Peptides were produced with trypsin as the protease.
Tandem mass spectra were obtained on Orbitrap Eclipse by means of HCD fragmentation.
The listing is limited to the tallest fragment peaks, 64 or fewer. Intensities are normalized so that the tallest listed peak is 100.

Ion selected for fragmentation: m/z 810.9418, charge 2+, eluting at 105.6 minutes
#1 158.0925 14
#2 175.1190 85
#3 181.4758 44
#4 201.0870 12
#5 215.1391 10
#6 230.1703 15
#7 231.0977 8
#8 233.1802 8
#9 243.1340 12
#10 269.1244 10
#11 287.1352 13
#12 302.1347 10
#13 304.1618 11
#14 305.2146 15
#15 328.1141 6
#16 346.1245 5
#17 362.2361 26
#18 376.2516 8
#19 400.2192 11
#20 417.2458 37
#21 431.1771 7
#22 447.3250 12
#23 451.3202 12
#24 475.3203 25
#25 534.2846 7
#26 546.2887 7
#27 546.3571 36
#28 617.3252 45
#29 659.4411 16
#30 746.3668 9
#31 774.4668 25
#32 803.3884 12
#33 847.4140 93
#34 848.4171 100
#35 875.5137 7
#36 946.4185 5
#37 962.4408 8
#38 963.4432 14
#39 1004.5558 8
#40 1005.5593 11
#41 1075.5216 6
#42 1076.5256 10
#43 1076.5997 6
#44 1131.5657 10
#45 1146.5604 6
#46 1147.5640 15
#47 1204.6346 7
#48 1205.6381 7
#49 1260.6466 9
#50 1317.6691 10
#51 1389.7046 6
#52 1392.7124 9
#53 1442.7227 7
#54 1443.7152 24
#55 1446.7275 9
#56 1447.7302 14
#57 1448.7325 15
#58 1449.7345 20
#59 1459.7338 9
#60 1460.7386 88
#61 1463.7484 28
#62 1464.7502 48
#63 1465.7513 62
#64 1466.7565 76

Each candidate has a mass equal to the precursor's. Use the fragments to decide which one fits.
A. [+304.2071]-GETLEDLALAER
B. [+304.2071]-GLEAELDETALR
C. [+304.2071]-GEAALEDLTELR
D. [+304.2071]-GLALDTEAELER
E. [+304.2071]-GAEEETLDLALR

The peptide is [+304.2071]-GLALDTEAELER (D).

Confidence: almost certain
Identified fragments: 158.0925: y1-NH3, 175.1190: y1, 287.1352: y2-NH3, 302.1347: internal TEA, 304.1618: y2, 305.2146: whole tag, 328.1141: internal DTE-H2O, 346.1245: internal DTE, 362.2361: b1, 400.2192: y3-NH3, 417.2458: y3, 431.1771: internal TEAE, 447.3250: a2, 475.3203: b2, 546.2887: y4, 546.3571: b3, 617.3252: y5, 659.4411: b4, 746.3668: y6, 774.4668: b5, 847.4140: y7, 848.4171: y7 isotope, 875.5137: b6, 962.4408: y8, 1004.5558: b7, 1075.5216: y9, 1146.5604: y10, 1204.6346: b9, 1205.6381: b9 isotope